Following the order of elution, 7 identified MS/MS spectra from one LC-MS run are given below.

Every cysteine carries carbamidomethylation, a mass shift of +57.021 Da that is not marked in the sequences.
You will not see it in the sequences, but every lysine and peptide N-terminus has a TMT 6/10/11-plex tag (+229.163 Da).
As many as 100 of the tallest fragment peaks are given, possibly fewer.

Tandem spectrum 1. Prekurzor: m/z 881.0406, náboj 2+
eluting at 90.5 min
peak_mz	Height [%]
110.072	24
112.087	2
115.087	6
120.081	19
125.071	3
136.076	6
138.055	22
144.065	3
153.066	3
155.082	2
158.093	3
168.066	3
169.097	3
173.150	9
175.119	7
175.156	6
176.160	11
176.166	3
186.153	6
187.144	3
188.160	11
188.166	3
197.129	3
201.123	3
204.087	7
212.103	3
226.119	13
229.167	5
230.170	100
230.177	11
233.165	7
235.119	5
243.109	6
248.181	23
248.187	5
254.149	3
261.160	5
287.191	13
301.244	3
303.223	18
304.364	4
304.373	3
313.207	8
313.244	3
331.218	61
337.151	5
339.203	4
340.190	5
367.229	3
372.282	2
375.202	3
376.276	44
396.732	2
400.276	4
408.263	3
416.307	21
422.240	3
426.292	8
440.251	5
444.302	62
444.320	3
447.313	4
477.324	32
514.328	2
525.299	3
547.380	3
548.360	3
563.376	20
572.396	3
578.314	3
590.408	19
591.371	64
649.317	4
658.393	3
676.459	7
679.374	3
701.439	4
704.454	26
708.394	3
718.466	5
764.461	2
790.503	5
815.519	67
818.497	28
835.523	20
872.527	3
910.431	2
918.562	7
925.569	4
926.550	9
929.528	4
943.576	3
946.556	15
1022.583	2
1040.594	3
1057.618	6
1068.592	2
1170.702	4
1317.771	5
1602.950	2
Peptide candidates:
* TIFINQPQLTK (confidence 99%)
Modified residues: only the fixed ones; Molecular formula: C76[13C]8H139N17[15N]2O21; Source protein: Phospholipid-transporting ATPase IA (ATP8A1, Q9Y2Q0); Observed mass: 1760.067 Da; Residues the ladder does not order: none
Fragment annotation:
Imm-F 120.081
internal QP 226.119
whole tag 230.170
internal IF-CO 233.165
internal NQ 243.109
internal IF 261.160
a1 303.223
b1 331.218
internal PQL 339.203
internal FIN 375.202
y1 376.276
y5²⁺ 408.263
a2 416.307
b2-H2O 426.292
internal PQLT 440.251
b2 444.302
y2 477.324
a3 563.376
y3-H2O 572.396
y3 590.408
b3 591.371
a4 676.459
y4-NH3 701.439
b4 704.454
y4 718.466
a5 790.503
y5 815.519
b5 818.497
precursor-NH3²⁺ 872.527
a6 918.562
y6-H2O 925.569
y6-NH3 926.550
b6-NH3 929.528
y6 943.576
b6 946.556
y7-NH3 1040.594
y7 1057.618
y8 1170.702
y9 1317.771

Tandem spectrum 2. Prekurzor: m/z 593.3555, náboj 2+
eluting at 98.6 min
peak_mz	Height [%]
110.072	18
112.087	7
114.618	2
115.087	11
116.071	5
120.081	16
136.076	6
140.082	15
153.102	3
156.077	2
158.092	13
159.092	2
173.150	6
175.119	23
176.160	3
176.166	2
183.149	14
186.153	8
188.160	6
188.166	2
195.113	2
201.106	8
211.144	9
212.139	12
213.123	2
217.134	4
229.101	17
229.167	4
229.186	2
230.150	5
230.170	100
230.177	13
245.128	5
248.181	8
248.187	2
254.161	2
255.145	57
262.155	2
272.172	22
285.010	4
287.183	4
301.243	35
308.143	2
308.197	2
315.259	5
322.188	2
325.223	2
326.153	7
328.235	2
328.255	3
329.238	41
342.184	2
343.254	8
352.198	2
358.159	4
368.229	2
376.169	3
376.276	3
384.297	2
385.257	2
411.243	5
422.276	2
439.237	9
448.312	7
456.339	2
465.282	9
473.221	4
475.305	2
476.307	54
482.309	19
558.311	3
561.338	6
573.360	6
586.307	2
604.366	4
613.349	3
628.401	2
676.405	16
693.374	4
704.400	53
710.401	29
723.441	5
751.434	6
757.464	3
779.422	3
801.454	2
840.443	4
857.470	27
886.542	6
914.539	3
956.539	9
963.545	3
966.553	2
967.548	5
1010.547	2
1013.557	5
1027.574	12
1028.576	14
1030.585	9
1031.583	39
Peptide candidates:
* VFPMPLPR (confidence 99%)
Modified residues: only the fixed ones; Molecular formula: C54[13C]4H93N12[15N]O11S; Source protein: Condensin complex subunit 2 (NCAPH, Q15003); Observed mass: 1184.696 Da; Residues the ladder does not order: none
Fragment annotation:
Imm-R-NH3 112.087
Imm-F 120.081
y1-NH3 158.092
y1 175.119
internal PL-CO 183.149
internal PM-CO 201.106
internal PL 211.144
internal FP-CO 217.134
internal PM 229.101
whole tag 230.170
internal FP 245.128
y2-H2O 254.161
y2-NH3 255.145
y2 272.172
a1 301.243
internal PLP 308.197
internal PMP 326.153
b1 329.238
internal MPL 342.184
y3-NH3 368.229
internal FPM 376.169
y3 385.257
internal PMPL 439.237
a2 448.312
y4-NH3 465.282
internal FPMP 473.221
b2 476.307
y4 482.309
b3 573.360
y5 613.349
a4 676.405
y6-NH3 693.374
b4 704.400
y6 710.401
b5 801.454
y7-NH3 840.443
y7 857.470
a6 886.542
b6 914.539

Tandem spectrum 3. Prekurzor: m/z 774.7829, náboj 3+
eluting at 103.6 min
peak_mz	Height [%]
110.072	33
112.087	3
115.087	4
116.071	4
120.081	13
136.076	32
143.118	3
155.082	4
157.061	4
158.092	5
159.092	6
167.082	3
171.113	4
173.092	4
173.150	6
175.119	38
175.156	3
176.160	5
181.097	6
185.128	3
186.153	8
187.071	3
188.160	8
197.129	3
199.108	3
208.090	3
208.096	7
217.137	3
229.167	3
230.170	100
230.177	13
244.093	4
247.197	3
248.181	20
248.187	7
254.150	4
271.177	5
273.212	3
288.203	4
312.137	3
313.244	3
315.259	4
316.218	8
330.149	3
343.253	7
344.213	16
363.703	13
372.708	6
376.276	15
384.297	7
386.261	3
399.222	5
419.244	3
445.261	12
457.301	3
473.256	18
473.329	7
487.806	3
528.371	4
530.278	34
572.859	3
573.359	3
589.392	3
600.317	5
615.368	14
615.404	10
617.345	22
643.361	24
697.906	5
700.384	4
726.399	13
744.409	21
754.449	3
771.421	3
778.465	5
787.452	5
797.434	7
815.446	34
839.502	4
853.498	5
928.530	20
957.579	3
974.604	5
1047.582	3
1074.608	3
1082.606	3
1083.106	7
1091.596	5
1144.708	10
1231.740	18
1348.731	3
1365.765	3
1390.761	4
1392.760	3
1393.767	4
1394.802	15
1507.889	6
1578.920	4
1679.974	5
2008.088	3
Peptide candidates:
* NEGITALYSGLKPTMIR (confidence 99%)
Modified residues: only the fixed ones; Molecular formula: C98[13C]8H178N24[15N]2O29S; Source protein: Mitochondrial ornithine transporter 1 (SLC25A15, Q9Y619); Observed mass: 2321.327 Da; Residues the ladder does not order: G10-L11, P13-T14
Fragment annotation:
Imm-R-NH3 112.087
Imm-Y 136.076
internal GI-CO 143.118
internal TA-H2O 155.082
y1-NH3 158.092
internal GI 171.113
internal TA 173.092
y1 175.119
internal PT-H2O 181.097
internal AL 185.128
internal EG 187.071
internal PT 199.108
whole tag 230.170
y2-NH3 271.177
y2 288.203
internal PTM-H2O 312.137
a1 316.218
internal PTM 330.149
b1 344.213
y3 419.244
a2 445.261
b2 473.256
y6²⁺ 487.806
internal GLK 528.371
b3 530.278
y8²⁺ 572.859
y8²⁺+i 573.359
y5-NH3 600.317
a4 615.368
internal SGLK 615.404
y5 617.345
b4 643.361
y10²⁺ 697.906
b5-H2O 726.399
b5 744.409
y11²⁺ 754.449
a6 787.452
b6-H2O 797.434
b6 815.446
b12²⁺ 853.498
b7 928.530
y6-NH3 957.579
y6 974.604
b16²⁺ 1074.608
b8 1091.596
y8 1144.708
y9 1231.740
b11 1348.731
y10 1394.802
y11 1507.889
y12 1578.920
y13 1679.974

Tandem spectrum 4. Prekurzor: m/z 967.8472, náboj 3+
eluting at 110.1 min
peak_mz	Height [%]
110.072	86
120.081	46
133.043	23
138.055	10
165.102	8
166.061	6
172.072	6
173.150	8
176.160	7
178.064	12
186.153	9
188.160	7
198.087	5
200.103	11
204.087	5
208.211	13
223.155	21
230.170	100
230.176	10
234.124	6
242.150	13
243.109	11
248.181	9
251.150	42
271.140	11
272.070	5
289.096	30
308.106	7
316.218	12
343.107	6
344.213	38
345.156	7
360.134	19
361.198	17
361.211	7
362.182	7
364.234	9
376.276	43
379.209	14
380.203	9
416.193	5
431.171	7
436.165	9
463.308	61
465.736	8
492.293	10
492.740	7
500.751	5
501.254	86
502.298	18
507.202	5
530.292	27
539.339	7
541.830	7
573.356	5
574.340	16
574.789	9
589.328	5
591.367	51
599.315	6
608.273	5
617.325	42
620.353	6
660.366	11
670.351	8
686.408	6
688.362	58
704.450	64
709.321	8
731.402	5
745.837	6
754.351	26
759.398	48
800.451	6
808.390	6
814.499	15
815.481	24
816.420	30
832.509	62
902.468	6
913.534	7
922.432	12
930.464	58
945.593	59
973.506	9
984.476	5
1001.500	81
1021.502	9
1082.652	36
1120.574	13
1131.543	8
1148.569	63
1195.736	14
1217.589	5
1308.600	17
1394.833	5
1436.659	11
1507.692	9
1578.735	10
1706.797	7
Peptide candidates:
* NWSAAGNAFCQAAQLHLQLQSK (confidence 99%)
Modified residues: only the fixed ones; Molecular formula: C122[13C]8H203N35[15N]2O36S; Source protein: Alpha-soluble NSF attachment protein (NAPA, P54920); Observed mass: 2900.520 Da; Residues the ladder does not order: none
Fragment annotation:
Imm-H 110.072
Imm-F 120.081
Imm-C(cam) 133.043
internal GN 172.072
internal QA 200.103
y2-H2O²⁺ 223.155
whole tag 230.170
internal QL 242.150
internal AGN 243.109
internal LH 251.150
internal QAA 271.140
internal CQ 289.096
internal FC 308.106
a1 316.218
b1 344.213
internal WSA 345.156
internal CQA 360.134
internal LHL 364.234
y1 376.276
internal QLH 379.209
internal WSAA 416.193
internal CQAA 431.171
internal FCQ 436.165
y2 463.308
internal QLHL 492.293
a2 502.298
internal AFCQ 507.202
b2 530.292
y7²⁺ 541.830
y3-H2O 573.356
y3-NH3 574.340
a3 589.328
y3 591.367
b3-H2O 599.315
b3 617.325
a4 660.366
b4-H2O 670.351
b4 688.362
y4 704.450
a5 731.402
b5 759.398
y5-H2O 814.499
y5-NH3 815.481
b6 816.420
y5 832.509
a7 902.468
b7 930.464
y6 945.593
a8 973.506
b8-NH3 984.476
b8 1001.500
y7 1082.652
a9 1120.574
b9-NH3 1131.543
b9 1148.569
y8 1195.736
b10 1308.600
y10 1394.833
b11 1436.659
b12 1507.692
b13 1578.735
b14 1706.797

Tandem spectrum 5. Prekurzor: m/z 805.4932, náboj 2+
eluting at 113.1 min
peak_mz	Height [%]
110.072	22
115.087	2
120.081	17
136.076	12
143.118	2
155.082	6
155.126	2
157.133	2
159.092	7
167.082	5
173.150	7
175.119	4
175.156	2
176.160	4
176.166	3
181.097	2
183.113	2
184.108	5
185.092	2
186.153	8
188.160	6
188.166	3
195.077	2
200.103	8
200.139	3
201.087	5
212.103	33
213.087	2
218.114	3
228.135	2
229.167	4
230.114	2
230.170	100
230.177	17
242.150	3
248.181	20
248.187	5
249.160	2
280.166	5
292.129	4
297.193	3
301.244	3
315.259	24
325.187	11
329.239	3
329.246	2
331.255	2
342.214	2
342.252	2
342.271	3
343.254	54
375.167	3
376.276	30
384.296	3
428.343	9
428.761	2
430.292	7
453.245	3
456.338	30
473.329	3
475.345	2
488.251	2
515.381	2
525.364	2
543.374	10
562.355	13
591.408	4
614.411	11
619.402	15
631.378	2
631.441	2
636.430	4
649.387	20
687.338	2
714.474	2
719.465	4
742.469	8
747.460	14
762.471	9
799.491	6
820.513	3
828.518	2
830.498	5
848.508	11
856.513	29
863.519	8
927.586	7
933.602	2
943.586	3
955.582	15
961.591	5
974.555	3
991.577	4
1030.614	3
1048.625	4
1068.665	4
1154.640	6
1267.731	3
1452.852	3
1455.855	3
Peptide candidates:
* LIYQTLSWK (confidence 99%)
Modified residues: only the fixed ones; Molecular formula: C72[13C]8H126N14[15N]2O18; Source protein: Poly(A)-specific ribonuclease PARN (PARN, O95453); Observed mass: 1608.972 Da; Residues the ladder does not order: none
Fragment annotation:
Imm-Y 136.076
Imm-W 159.092
whole tag 230.170
a1 315.259
b1 343.254
y1 376.276
a2 428.343
b2 456.338
internal TLSW 488.251
y2 562.355
a3 591.408
b3 619.402
y3-H2O 631.378
y3 649.387
a4 719.465
b4 747.460
y4 762.471
a5 820.513
b5-H2O 830.498
b5 848.508
y5 863.519
a6 933.602
b6-H2O 943.586
b6 961.591
y6-NH3 974.555
y6 991.577
b7-H2O 1030.614
b7 1048.625
y7 1154.640
y8 1267.731

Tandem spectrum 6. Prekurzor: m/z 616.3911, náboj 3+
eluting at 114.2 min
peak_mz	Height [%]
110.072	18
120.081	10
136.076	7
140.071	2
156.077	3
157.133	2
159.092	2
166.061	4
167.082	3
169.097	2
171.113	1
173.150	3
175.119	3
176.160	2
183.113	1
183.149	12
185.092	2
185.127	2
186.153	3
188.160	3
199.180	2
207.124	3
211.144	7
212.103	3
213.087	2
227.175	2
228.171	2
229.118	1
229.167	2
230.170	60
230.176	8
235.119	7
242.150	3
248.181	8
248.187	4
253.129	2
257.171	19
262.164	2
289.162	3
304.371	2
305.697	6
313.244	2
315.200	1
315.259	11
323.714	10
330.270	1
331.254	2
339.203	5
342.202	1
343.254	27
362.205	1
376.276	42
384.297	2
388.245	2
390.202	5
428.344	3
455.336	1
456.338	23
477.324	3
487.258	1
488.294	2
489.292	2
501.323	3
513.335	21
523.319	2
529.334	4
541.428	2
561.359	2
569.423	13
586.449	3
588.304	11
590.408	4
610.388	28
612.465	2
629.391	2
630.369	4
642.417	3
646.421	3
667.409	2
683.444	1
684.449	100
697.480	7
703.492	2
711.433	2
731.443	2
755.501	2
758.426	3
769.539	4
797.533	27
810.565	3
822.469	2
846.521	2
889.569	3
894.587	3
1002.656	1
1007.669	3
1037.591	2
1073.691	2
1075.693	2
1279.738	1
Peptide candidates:
* LLLDIPLQTPHK via the M+1 peak (confidence 90%)
Modified residues: only the fixed ones; Molecular formula: C81[13C]8H150N18[15N]2O21; Observed mass: 1846.151 Da (M+1 peak); Residues the ladder does not order: none
Fragment annotation:
Imm-H 110.072
internal IP-CO 183.149
internal LL-CO 199.180
internal PH-CO 207.124
internal IP 211.144
internal LL 227.175
internal LD 229.118
whole tag 230.170
internal PH 235.119
internal LQ 242.150
y2²⁺ 257.171
y3²⁺ 305.697
a1 315.259
internal PLQ 339.203
internal LLD 342.202
b1 343.254
y1 376.276
a2 428.344
b2 456.338
y2 513.335
a3 541.428
b3 569.423
y3 610.388
y9-H2O²⁺ 630.369
b4 684.449
y4 711.433
a5 769.539
b5 797.533
y5-NH3 822.469
b6 894.587
b7 1007.669
Probably mixed in: LLLQLYLDNRK (3+, m/z 616.39): y3 646.421, b4 697.480, b5 810.565, y6 1037.591

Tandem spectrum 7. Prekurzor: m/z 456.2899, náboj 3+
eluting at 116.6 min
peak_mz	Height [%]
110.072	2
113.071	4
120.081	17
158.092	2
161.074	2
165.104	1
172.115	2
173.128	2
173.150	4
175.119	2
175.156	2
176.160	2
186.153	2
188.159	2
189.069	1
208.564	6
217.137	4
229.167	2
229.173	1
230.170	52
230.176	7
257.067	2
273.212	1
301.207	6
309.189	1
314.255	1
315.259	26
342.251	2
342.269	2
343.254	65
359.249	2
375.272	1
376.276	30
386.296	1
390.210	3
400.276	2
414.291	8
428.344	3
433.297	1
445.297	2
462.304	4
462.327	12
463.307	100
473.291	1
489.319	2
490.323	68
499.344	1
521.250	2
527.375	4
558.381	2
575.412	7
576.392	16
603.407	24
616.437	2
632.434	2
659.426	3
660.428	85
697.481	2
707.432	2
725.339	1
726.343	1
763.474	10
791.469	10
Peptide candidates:
* LFIGMISK (confidence 99%)
Modified residues: only the fixed ones; Molecular formula: C59[13C]8H113N11[15N]2O14S; Source protein: CUGBP Elav-like family member 1 (CELF1, Q92879); Observed mass: 1365.848 Da; Residues the ladder does not order: none
Fragment annotation:
Imm-F 120.081
internal GM-CO 161.074
internal GM 189.069
whole tag 230.170
a1 315.259
b1 343.254
y1-NH3 359.249
y1 376.276
y2-H2O 445.297
a2 462.327
y2 463.307
b2 490.323
y3-H2O 558.381
a3 575.412
y3 576.392
b3 603.407
a4 632.434
b4 660.428
y4 707.432
a5 763.474
b5 791.469

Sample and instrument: Biological source: Homo sapiens. Conditions of this sample: run type: fraction series; material: cells; fraction: 8. Proteins were cut into peptides with trypsin. Acquired on Q Exactive HF with HCD.